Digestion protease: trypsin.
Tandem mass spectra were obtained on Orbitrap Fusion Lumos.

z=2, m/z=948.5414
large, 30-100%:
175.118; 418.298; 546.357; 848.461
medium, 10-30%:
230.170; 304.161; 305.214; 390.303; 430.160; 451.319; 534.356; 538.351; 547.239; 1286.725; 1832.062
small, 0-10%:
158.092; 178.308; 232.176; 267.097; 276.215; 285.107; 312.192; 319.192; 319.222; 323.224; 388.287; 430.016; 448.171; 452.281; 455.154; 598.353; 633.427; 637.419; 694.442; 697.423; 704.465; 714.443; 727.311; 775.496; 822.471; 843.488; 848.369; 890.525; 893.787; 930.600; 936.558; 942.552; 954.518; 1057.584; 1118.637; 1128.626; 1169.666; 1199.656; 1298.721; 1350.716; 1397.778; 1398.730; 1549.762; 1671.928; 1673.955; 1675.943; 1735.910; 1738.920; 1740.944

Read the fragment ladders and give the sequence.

The precursor ion at m/z 948.5414 carries charge 2+, so its neutral mass is 1895.068 Da.

From the C-terminus, the y series, with water plus one proton (19.018) as its origin:
y1 451.319: +432.301 = K(+304.21)
y2 598.353: +147.034 = M(+15.99)
y3 697.423: +99.070 = V
y ion 954.518: +257.095 = possibly E + Q
y ion 1350.716: +396.198 = a gap of unknown composition
Step from the last y ion to MH+: 545.36 = possibly L/I + Q, after taking off the terminal +304.21

b ladder as read from the N-terminus, with a proton (1.007) as the base:
b1 418.298: +417.291 = L/I with the terminal +304.21
b2 546.357: +128.059 = Q
b4 714.443: +168.086 = possibly A + P
b5 843.488: +129.045 = E
b6 942.552: +99.064 = V
b7 1057.584: +115.032 = D
b8 1128.626: +71.042 = A
b9 1199.656: +71.030 = A
b10 1298.721: +99.065 = V
Delta mass, final b ion to full peptide (MH+ minus water): 579.34 = possibly K(+304.21) + M(+15.99)

Combined: [TMTpro]-LQ(168.086 Da)EVDAAVM[Oxidation]K[TMTpro]. These steps give only the mass of each gap. L is written for L/I.

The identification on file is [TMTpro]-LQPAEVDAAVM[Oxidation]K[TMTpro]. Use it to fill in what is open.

Gap 168.086 -> PA (168.090)
Total: 1895.068 Da calculated, 1895.068 Da from the precursor.

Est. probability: 99%
Peak identities: 546.357 b2, 418.298 b1, 451.319 y1, 305.214 intact tag, 534.356 y2-CH4SO, 1286.725 y10-CH4SO, 390.303 a1, 1057.584 b7, 843.488 b5, 775.496 y5-CH4SO, 598.353 y2, 633.427 y3-CH4SO, 1199.656 b9, 890.525 y6-CH4SO, 714.443 b4, 942.552 b6, 1128.626 b8, 1298.721 b10, 1350.716 y10, 822.471 y5-NH3, 704.465 y4-CH4SO, 1118.637 y8-CH4SO, 697.423 y3, 954.518 y6